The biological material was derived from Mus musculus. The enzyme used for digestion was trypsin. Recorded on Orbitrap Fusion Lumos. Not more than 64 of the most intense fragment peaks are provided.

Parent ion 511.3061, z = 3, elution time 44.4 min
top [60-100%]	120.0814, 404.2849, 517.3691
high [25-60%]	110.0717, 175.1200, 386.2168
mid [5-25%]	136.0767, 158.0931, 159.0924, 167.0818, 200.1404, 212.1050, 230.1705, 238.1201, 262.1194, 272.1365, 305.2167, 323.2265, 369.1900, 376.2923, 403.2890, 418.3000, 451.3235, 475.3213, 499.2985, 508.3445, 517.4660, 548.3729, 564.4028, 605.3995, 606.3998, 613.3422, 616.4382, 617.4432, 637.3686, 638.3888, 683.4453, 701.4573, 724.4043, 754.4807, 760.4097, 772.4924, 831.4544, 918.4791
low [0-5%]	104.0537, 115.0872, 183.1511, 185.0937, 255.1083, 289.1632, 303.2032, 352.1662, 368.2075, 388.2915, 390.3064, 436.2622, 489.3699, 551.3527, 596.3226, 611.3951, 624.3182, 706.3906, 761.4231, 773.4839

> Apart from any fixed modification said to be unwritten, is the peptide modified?
Yes, the peptide is modified: a TMTpro tag on the N-terminus.

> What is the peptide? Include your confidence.
[TMTpro]-VLPSAFNIPNR
Confidence in the match: 99%

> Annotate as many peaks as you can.
175.1200 = y1 | 289.1632 = y2 | 386.2168 = y3 | 499.2985 = y4 | 613.3422 = y5 | 760.4097 = y6 | 831.4544 = y7 | 918.4791 = y8 | 404.2849 = b1 | 517.3691 = b2 | 701.4573 = b4 | 772.4924 = b5 | 158.0931 = y1-NH3 | 272.1365 = y2-NH3 | 368.2075 = y3-H2O | 369.1900 = y3-NH3 | 596.3226 = y5-NH3 | 683.4453 = b4-H2O | 754.4807 = b5-H2O | 376.2923 = a1 | 489.3699 = a2 | 167.0818 = int PS-H2O | 185.0937 = int PS | 212.1050 = int PN | 262.1194 = int FN | 120.0814 = F immonium | 305.2167 = tag ion

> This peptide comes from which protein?
DmX-like protein 2 (Dmxl2, Q8BPN8), residues 3017 to 3027.

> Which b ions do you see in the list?
b1, b2, b4 and b5.